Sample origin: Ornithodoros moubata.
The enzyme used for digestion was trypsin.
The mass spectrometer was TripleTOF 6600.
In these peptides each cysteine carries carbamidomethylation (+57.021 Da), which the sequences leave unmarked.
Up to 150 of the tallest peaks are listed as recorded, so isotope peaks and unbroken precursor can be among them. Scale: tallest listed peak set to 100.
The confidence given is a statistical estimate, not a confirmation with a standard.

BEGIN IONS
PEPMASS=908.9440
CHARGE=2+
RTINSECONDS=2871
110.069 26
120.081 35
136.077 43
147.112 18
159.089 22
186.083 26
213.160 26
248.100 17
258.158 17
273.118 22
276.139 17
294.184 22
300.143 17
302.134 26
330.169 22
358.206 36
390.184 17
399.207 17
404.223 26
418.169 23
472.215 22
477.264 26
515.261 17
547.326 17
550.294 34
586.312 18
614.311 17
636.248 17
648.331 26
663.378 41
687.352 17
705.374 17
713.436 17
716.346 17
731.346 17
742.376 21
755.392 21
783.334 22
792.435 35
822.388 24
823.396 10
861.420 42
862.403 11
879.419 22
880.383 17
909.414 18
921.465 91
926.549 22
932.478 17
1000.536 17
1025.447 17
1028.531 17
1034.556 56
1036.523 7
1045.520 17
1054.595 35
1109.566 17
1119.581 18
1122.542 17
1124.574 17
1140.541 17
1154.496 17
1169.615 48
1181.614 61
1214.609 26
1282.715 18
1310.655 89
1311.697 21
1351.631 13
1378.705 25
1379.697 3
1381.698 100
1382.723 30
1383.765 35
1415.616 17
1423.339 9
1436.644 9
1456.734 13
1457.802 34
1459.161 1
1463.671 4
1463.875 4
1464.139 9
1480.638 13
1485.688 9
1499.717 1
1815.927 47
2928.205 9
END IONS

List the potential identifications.
* NASYAEFLEELQQFK | 0.99

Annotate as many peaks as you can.
y1	147.11
y2	294.18
y4	550.29
y5	663.38
y6	792.44
y7	921.47
y8	1034.56
y9	1181.61
y10	1310.66
y11	1381.70
b2	186.08
b3	273.12
b7	783.33
b9	1025.45
b10	1154.50
b4-H2O	418.17
imm(F)	120.08
imm(Y)	136.08

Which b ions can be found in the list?
b2, b3, b7, b9 and b10.

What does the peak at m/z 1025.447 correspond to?
The identity of the m/z 1025.447 peak is b9: the first 9 residues (NASYAEFLE), charge 1+.